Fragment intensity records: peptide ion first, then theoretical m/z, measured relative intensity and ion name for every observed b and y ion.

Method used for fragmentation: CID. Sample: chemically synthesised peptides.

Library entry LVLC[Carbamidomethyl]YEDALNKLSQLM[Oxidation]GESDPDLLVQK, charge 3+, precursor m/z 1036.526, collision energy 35
(812.488, 100)[y7]  (1016.025, 78)[y18++]  (1014.547, 75)[y9]  (1200.611, 72)[y11]  (1148.545, 61)[b20++]  (1417.203, 59)[b25++]  (1367.669, 56)[b24++]  (1311.127, 48)[b23++]  (927.515, 44)[y8]  (954.484, 37)[b16++]
(1347.646, 34)[y12]  (1432.750, 26)[b12]  (838.414, 25)[y15++]  (880.966, 23)[b15++]  (959.004, 21)[y17++]  (1165.599, 21)[y21++]  (487.324, 19)[y4]  (1448.209, 18)[y25++]  (1481.233, 18)[b26++]  (374.240, 17)[y3]
(1091.032, 17)[b19++]  (1647.841, 17)[b14]  (1072.567, 16)[y19++]  (1077.529, 16)[b9]  (1143.589, 16)[y10]  (1391.667, 15)[y24++]  (1519.782, 15)[b13]  (730.869, 13)[y13++]  (824.424, 13)[b14++]  (1254.585, 13)[b22++]
(964.444, 12)[b8]  (1108.086, 12)[y20++]  (1460.730, 12)[y13]  (1191.571, 11)[b10]  (1230.120, 11)[y22++]  (1319.666, 11)[b11]  (649.338, 10)[b5]  (674.327, 10)[y12++]  (1760.925, 10)[b15]  (600.408, 9)[y5]
(982.995, 9)[b17++]  (716.879, 8)[b12++]  (778.380, 8)[b6]  (893.407, 8)[b7]  (894.956, 8)[y16++]  (760.395, 7)[b13++]  (794.898, 6)[y14++]  (1047.516, 6)[b18++]  (660.337, 5)[b11++]  (1675.821, 4)[y15]
(1588.789, 3)[y14]  (326.244, 2)[b3]  (406.747, 2)[y7++]  (486.274, 2)[b4]  (572.298, 2)[y10++]  (715.435, 2)[y6]  (1907.961, 2)[b16]

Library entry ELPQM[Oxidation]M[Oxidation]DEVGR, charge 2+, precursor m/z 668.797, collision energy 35
(547.734, 100)[y9++]  (232.140, 3)[y2]  (331.209, 2)[y3]  (722.314, 2)[y6]  (869.349, 2)[y7]  (1094.460, 2)[y9]  (575.278, 1)[y5]

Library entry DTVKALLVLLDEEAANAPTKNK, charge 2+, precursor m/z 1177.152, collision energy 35
(1513.786, 100)[y14]  (1400.702, 89)[y13]  (1287.618, 87)[y12]  (1612.854, 60)[y15]  (1066.687, 42)[b10]  (587.351, 40)[y5]  (914.505, 39)[y9]  (953.603, 39)[b9]  (840.519, 33)[b8]  (1766.953, 30)[b17]
(1725.938, 28)[y16]  (1043.548, 26)[y10]  (843.468, 24)[y8]  (741.451, 21)[b7]  (772.431, 18)[y7]  (1439.799, 18)[b13]  (628.366, 17)[b6]  (1119.639, 17)[y21++]  (1839.022, 17)[y17]  (658.388, 16)[y6]
(1510.836, 15)[b14]  (1695.916, 15)[b16]  (1581.873, 14)[b15]  (1310.757, 12)[b12]  (1910.059, 12)[y18]  (515.282, 11)[b5]  (955.533, 11)[y18++]  (1019.581, 10)[y19++]  (1104.099, 10)[b21++]  (1069.115, 9)[y20++]
(1047.078, 6)[b20++]  (1181.714, 6)[b11]  (444.245, 4)[b4]  (700.854, 3)[y13++]  (848.462, 3)[b16++]  (389.251, 2)[y3]  (490.298, 2)[y4]  (644.312, 2)[y12++]  (720.403, 2)[b13++]  (755.922, 2)[b14++]
(863.473, 2)[y16++]  (883.980, 2)[b17++]  (932.507, 2)[b18++]  (983.031, 2)[b19++]  (1965.054, 2)[b19]  (757.396, 1)[y14++]  (791.440, 1)[b15++]

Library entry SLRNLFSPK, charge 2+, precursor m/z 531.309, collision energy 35
(818.452, 100)[b7]  (731.420, 39)[b6]  (244.166, 33)[y2]  (331.198, 17)[y3]  (584.352, 10)[b5]  (357.224, 5)[b3]  (478.266, 5)[y4]  (705.393, 5)[y6]  (458.256, 4)[b8++]  (471.267, 4)[b4]
(915.505, 4)[b8]  (296.179, 2)[y5++]  (431.251, 2)[y7++]  (487.793, 2)[y8++]  (591.350, 2)[y5]  (861.494, 2)[y7]  (409.730, 1)[b7++]

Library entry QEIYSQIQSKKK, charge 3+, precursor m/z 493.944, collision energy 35
(555.319, 100)[y9++]  (473.788, 54)[y8++]  (611.861, 51)[y10++]  (731.477, 36)[y6]  (667.359, 26)[b11++]  (430.272, 15)[y7++]  (618.393, 15)[y5]  (676.383, 13)[y11++]  (603.312, 10)[b10++]  (366.242, 8)[y6++]
(147.113, 5)[y1]  (258.108, 5)[b2]  (275.208, 5)[y2]  (859.536, 5)[y7]  (309.700, 3)[y5++]

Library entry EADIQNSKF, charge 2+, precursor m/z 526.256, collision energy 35
(623.315, 100)[y5]  (495.256, 93)[y4]  (166.086, 42)[y1]  (851.426, 37)[y7]  (381.213, 31)[y3]  (443.717, 28)[b8++]  (426.217, 23)[y7++]  (886.427, 21)[b8]  (294.181, 19)[y2]  (736.399, 12)[y6]
(429.198, 11)[b4]  (201.087, 8)[b2]  (758.332, 7)[b7]  (368.703, 6)[y6++]  (557.257, 6)[b5]  (316.114, 5)[b3]  (312.161, 3)[y5++]  (671.299, 3)[b6]  (461.735, 2)[y8++]

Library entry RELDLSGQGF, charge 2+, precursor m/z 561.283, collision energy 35
(899.458, 100)[b8]  (478.743, 77)[b9++]  (627.346, 64)[b5]  (714.378, 53)[b6]  (495.220, 43)[y5]  (223.108, 42)[y2]  (956.480, 26)[b9]  (771.400, 17)[b7]  (408.188, 16)[y4]  (514.262, 12)[b4]
(399.235, 11)[b3]  (608.304, 9)[y6]  (166.086, 8)[y1]  (450.233, 8)[b8++]  (351.166, 7)[y3]  (723.331, 7)[y7]  (286.151, 4)[b2]  (836.415, 3)[y8]  (386.203, 2)[b7++]

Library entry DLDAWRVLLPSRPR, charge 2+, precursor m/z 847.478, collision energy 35
(838.526, 100)[y7]  (675.909, 39)[y11++]  (789.965, 39)[y13++]  (711.896, 18)[b12++]  (760.423, 8)[b13++]  (1082.599, 4)[b9]  (733.423, 3)[y12++]  (612.358, 2)[y5]  (725.442, 2)[y6]  (757.363, 2)[b6]
(937.594, 2)[y8]  (272.172, 1)[y2]  (969.515, 1)[b8]

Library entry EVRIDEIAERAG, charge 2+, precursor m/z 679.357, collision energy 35
(614.836, 100)[y11++]  (745.384, 47)[y7]  (613.330, 39)[b5]  (616.341, 26)[y6]  (860.411, 14)[y8]  (606.323, 13)[b10++]  (973.495, 13)[y9]  (742.373, 12)[b6]  (926.494, 10)[b8]  (1055.537, 10)[b9]
(303.178, 9)[y3]  (503.257, 9)[y5]  (855.457, 7)[b7]  (385.219, 5)[b3]  (432.220, 3)[y4]  (641.841, 3)[b11++]  (498.303, 2)[b4]  (528.272, 2)[b9++]  (565.302, 2)[y10++]  (463.751, 1)[b8++]

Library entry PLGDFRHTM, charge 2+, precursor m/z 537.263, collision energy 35
(863.383, 100)[y7]  (462.738, 83)[b8++]  (691.334, 67)[y5]  (383.193, 53)[b4]  (488.737, 45)[y8++]  (432.195, 39)[y7++]  (388.165, 27)[y3]  (823.421, 25)[b7]  (211.144, 22)[b2]  (412.214, 20)[b7++]
(251.106, 15)[y2]  (530.261, 12)[b5]  (806.361, 11)[y6]  (976.467, 11)[y8]  (686.362, 10)[b6]  (924.469, 8)[b8]  (268.166, 5)[b3]  (346.171, 5)[y5++]  (343.685, 4)[b6++]  (544.266, 4)[y4]
(403.684, 3)[y6++]

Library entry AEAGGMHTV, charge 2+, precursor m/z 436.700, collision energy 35
(672.313, 100)[y7]  (201.087, 50)[b2]  (601.276, 28)[y6]  (272.124, 14)[b3]  (544.255, 8)[y5]  (378.161, 7)[b8++]  (336.660, 6)[y7++]  (401.182, 4)[y8++]  (487.233, 4)[y4]  (654.266, 4)[b7]
(329.146, 3)[b4]  (356.193, 3)[y3]  (301.142, 2)[y6++]  (517.208, 2)[b6]  (755.314, 2)[b8]  (219.134, 1)[y2]

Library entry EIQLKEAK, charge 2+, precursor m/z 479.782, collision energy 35
(218.150, 100)[y2]  (741.414, 73)[b6]  (716.430, 49)[y6]  (588.372, 41)[y5]  (415.261, 40)[y7++]  (243.134, 39)[b2]  (347.193, 22)[y3]  (371.193, 16)[b3]  (358.719, 15)[y6++]  (812.451, 15)[b7]
(612.372, 12)[b5]  (147.113, 8)[y1]  (406.729, 5)[b7++]  (484.277, 4)[b4]  (829.514, 4)[y7]

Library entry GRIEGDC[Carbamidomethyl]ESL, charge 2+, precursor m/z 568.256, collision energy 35
(502.709, 100)[b9++]  (917.378, 38)[b8]  (456.257, 17)[b4]  (788.336, 15)[b7]  (219.134, 14)[y2]  (1004.410, 14)[b9]  (680.256, 13)[y6]  (628.305, 9)[b6]  (459.193, 8)[b8++]  (513.278, 8)[b5]
(508.207, 7)[y4]  (327.214, 4)[b3]  (348.177, 4)[y3]  (623.234, 3)[y5]  (809.298, 3)[y7]  (214.130, 2)[b2]  (394.671, 2)[b7++]  (922.382, 2)[y8]

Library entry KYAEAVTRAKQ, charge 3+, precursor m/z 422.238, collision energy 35
(568.807, 100)[y10++]  (559.819, 56)[b10++]  (487.275, 31)[y9++]  (387.235, 16)[y7++]  (603.357, 11)[y5]  (147.076, 10)[y1]  (346.208, 9)[y3]  (451.756, 7)[y8++]  (275.171, 6)[y2]  (495.772, 6)[b9++]
(990.537, 6)[b9]  (246.626, 5)[b4++]  (563.282, 5)[b5]  (492.245, 3)[b4]  (702.426, 3)[y6]  (292.166, 2)[b2]  (302.182, 2)[y5++]  (351.716, 2)[y6++]  (460.253, 2)[b8++]  (502.310, 2)[y4]
(773.463, 2)[y7]  (902.505, 2)[y8]